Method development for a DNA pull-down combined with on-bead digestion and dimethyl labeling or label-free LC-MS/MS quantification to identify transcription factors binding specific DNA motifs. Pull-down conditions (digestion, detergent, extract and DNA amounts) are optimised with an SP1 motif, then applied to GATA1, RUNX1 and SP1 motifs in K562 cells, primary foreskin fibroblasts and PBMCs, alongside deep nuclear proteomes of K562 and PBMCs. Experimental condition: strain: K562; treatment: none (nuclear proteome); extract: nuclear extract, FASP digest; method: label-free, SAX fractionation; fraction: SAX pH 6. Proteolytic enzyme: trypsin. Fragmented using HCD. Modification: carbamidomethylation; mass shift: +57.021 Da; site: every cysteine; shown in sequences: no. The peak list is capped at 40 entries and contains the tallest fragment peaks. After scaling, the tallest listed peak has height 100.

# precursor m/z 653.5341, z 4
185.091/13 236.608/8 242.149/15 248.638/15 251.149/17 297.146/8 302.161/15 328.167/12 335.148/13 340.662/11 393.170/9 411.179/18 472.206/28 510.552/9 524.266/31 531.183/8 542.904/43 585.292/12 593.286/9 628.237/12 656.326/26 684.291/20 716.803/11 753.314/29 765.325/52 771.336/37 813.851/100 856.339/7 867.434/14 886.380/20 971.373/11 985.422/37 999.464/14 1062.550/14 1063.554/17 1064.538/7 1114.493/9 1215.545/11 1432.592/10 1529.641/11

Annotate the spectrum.
236.608 (y3 2+) | 251.149 (b2) | 335.148 (y2) | 393.170 (b3-H2O) | 411.179 (b3) | 472.206 (y3) | 510.552 (y13 3+) | 524.266 (b4) | 531.183 (int. PGCTD) | 542.904 (y14 3+) | 585.292 (y4) | 628.237 (int. PPGCTD) | 656.326 (y5) | 684.291 (b5) | 716.803 (y12 2+) | 753.314 (b6-H2O) | 765.325 (y13 2+) | 813.851 (y14 2+) | 886.380 (y7) | 985.422 (b8) | 999.464 (y8) | 1114.493 (y9) | 1215.545 (y10) | 1432.592 (y12) | 1529.641 (y13)

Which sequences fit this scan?
HLCICSVDPPGCTDIDDALHCR
Match probability: 0.99

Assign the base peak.
At m/z 813.851: y14 2+, corresponding to the last 14 residues (PPGCTDIDDALHCR), charge 2+.